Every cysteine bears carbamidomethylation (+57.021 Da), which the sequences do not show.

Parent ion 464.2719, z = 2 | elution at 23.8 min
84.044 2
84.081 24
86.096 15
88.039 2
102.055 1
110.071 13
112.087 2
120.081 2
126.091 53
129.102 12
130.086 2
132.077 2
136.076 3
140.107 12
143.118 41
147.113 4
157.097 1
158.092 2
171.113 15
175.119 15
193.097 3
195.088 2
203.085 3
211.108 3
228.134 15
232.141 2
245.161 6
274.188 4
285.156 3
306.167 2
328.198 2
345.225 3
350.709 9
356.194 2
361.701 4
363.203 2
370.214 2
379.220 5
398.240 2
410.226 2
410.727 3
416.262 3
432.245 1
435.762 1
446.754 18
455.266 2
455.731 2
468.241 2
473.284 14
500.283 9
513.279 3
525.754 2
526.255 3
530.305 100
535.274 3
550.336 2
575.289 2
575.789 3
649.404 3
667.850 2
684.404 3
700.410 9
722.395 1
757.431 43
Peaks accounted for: 84.044 = Imm-Q-NH3 | 86.096 = Imm-L/I | 112.087 = Imm-R-NH3 | 129.102 = internal GV-CO | 143.118 = a2+ | 157.097 = internal GV | 158.092 = y1-NH3+ | 171.113 = b2+ | 175.119 = y1+ | 228.134 = internal VQ | 285.156 = internal GVQ | 356.194 = internal GK[+56.0262]N | 379.220 = y6++ | 398.240 = b4+ | 455.266 = b5+ | 473.284 = y3+ | 513.279 = y4-NH3+ | 530.305 = y4+ | 757.431 = y6+
Matches:
#1 IGVQGK[+56.0262]NR - 50%
Measured neutral mass: 926.529 Da

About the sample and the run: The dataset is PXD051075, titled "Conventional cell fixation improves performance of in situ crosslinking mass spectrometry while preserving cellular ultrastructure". The study covers Escherichia coli and Homo sapiens. Sample conditions: strain: A549; material: cells; treatment: no fixation; dose: 1 mM labeling reagent; time: 30 min labeling; medium: Ham's F-12K with 10% FBS. The digestion used trypsin. Setup: Orbitrap Eclipse, HCD.